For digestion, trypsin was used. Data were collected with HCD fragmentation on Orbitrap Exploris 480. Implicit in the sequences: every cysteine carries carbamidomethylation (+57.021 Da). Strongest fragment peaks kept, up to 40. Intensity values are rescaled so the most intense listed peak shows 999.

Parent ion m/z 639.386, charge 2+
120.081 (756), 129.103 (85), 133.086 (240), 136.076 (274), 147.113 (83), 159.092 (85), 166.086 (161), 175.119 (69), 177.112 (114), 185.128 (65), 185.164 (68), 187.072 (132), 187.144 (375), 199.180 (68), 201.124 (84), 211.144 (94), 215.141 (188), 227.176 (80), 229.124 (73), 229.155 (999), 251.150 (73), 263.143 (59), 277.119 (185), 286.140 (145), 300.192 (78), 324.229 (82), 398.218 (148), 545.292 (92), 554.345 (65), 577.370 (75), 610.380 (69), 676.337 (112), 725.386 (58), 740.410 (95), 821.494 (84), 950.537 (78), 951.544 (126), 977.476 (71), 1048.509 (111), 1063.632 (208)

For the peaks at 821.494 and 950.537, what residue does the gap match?
The step is 129.043; glutamate (E) has residue mass 129.043 and matches it.

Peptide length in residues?
11 residues in total.

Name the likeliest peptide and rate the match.
* TILEMILGFLK (90%)

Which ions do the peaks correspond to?
147.11 is y1 +K; 577.37 is y5; 821.49 is y7 +MI; 950.54 is y8 +E; 215.14 is b2 +TI; 129.10 is y1-18; 187.14 is a2; 120.08 is imm F